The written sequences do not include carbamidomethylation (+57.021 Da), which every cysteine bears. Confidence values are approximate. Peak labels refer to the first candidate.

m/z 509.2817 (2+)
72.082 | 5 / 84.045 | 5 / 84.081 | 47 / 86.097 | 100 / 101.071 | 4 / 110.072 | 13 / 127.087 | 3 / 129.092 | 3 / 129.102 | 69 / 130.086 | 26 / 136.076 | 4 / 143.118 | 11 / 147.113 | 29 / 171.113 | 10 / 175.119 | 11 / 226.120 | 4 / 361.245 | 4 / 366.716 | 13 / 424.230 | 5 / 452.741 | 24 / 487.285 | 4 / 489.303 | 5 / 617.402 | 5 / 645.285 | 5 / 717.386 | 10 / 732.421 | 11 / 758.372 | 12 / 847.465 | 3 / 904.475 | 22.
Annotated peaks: 84.05 [immonium Q-NH3], 84.08 [immonium K-NH3], 86.10 [immonium L/I], 101.07 [immonium Q], 129.10 [y1-H2O], 130.09 [y1-NH3], 143.12 [a2], 147.11 [y1], 171.11 [b2], 361.25 [y3], 366.72 [y6^2], 424.23 [y7^2], 452.74 [y8^2], 489.30 [y4], 617.40 [y5], 732.42 [y6], 758.37 [b7], 904.48 [y8]
Matches:
#1 LGDDKQTIK - 99%
Precursor mass error: -1.4 ppm | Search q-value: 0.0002 | Protein's organism: Dreissena polymorpha | Neutral mass: 1016.549 Da

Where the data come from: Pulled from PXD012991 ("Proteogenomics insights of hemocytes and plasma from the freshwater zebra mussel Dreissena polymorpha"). Sample source (organism): Dreissena polymorpha. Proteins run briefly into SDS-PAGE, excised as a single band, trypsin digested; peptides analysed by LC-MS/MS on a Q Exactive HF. Enzyme: trypsin.